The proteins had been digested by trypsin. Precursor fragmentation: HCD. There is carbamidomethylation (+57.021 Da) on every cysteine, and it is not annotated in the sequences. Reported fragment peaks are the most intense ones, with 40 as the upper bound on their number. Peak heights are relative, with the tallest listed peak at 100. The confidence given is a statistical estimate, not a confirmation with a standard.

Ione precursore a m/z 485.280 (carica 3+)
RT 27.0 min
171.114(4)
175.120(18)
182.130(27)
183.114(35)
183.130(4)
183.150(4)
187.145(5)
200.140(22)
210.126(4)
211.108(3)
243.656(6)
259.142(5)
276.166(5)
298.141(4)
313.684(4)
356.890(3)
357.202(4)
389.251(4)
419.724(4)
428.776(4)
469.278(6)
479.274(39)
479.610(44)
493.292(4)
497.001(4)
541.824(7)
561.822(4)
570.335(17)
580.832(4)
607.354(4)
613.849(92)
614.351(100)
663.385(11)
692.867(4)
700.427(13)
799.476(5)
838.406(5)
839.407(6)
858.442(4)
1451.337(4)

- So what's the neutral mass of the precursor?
  Take the m/z, subtract 1.00728, multiply what remains by 3, and you get 1452.818 Da.

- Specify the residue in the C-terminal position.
  Arginine (R)

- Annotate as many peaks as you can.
    175.120 y1 +R
  276.166 y2 +T
  389.251 y3 +I
  243.656 y4++ +P
  700.427 y6 +TI
  428.776 y7++ +R
  493.292 y8++ +E
  541.824 y9++ +P
  570.335 y10++ +G
  613.849 y11++ +S
  663.385 y12++ +V
  259.142 y2-NH3
  469.278 y4-NH3
  561.822 y10-NH3++
  210.126 b2-H2O
  211.108 b2-NH3
  298.141 b3-NH3
  838.406 b8-NH3
  580.832 b11-H2O++
  200.140 a2
  479.274 precursor-H2O+++
  479.610 precursor-NH3+++
  614.351 y11++ iso1

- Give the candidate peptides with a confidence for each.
  QVSGPERTIPITR [99%]

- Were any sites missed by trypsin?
  1, namely after R7.